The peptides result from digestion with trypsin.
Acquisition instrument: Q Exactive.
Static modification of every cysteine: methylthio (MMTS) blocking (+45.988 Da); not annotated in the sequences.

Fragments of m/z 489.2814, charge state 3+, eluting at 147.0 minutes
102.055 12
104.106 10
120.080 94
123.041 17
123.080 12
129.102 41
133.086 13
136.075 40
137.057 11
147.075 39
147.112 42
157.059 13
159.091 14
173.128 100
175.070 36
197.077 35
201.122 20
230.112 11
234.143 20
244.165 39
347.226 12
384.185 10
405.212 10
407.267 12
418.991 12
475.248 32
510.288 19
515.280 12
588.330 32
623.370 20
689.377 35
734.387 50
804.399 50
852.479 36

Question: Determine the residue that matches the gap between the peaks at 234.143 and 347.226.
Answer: Taking the difference yields 113.083, in agreement with leucine or isoleucine (L/I), residue mass 113.084.

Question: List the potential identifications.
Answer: SLLNSVTQLYLSK (99%)

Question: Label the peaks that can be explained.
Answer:
y1 147.112
y2 234.143
y3 347.226
y4 510.288
y5 623.370
y7 852.479
b2 201.122
b5 515.280
y1-H2O 129.102
a2 173.128
QLY internal 405.212
immonium Y 136.075

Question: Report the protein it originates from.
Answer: Protein-lysine N-methyltransferase EFM1 (EFM1, P38732), residues 77 to 89.

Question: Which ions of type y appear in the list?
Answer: y1, y2, y3, y4, y5 and y7.

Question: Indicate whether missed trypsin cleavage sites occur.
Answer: It has none.